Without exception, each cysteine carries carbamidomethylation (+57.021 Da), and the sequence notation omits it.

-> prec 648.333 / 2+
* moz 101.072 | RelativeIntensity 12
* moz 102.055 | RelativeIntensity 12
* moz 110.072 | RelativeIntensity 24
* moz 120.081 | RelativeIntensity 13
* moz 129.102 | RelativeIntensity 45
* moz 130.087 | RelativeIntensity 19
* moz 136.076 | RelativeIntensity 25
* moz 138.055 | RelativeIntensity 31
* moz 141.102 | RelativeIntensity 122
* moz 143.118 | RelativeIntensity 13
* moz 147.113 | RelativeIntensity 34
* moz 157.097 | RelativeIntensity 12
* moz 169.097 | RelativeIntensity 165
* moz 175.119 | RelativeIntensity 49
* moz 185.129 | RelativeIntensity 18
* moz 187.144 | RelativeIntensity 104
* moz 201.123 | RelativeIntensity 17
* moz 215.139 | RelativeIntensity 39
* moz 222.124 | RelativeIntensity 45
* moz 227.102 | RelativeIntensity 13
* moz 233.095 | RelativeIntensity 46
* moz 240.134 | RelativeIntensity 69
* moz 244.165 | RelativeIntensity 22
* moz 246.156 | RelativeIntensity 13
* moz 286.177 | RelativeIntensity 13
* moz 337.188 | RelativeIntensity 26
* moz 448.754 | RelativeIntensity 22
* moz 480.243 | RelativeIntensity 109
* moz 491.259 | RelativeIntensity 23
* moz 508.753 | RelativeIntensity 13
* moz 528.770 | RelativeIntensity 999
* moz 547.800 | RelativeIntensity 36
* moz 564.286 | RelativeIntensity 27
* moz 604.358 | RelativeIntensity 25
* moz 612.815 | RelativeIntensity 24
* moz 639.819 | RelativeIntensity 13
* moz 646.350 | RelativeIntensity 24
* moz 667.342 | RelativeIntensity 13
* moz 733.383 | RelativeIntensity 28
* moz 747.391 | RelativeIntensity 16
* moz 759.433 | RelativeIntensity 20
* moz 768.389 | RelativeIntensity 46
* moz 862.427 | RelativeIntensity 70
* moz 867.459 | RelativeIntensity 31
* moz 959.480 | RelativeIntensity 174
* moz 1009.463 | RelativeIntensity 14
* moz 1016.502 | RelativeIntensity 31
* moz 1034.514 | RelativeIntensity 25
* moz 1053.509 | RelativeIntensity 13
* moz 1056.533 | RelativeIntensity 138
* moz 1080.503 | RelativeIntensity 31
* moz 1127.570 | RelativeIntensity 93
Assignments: 175.119 is y1 +R, 491.259 is y5, 733.383 is y7 +EI, 862.427 is y8 +E, 959.480 is y9 +P, 480.243 is y9++, 1056.533 is y10 +P, 528.770 is y10++, 1127.570 is y11 +A, 564.286 is y11++, 612.815 is y12++ +P, 169.097 is b2 +AP, 240.134 is b3 +A, 337.188 is b4 +P, 1034.514 is b11, 222.124 is b3-H2O, 1016.502 is b11-H2O, 141.102 is a2, 639.819 is prec-NH3++, 185.129 is int IA, 227.102 is int PE, 102.055 is imm(E)
Best match: APAPPEEIASASR
Confidence in the match: 99%
Explained intensity: 74%; Precursor neutral mass: 1294.651 Da

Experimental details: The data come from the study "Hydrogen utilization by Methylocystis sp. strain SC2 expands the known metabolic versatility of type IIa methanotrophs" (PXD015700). The analysed material came from Methylocystis hydrogenophila. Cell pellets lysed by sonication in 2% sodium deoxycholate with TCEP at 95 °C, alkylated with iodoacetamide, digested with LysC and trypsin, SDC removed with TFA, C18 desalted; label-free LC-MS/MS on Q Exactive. The protease here was trypsin. Recorded on Q Exactive.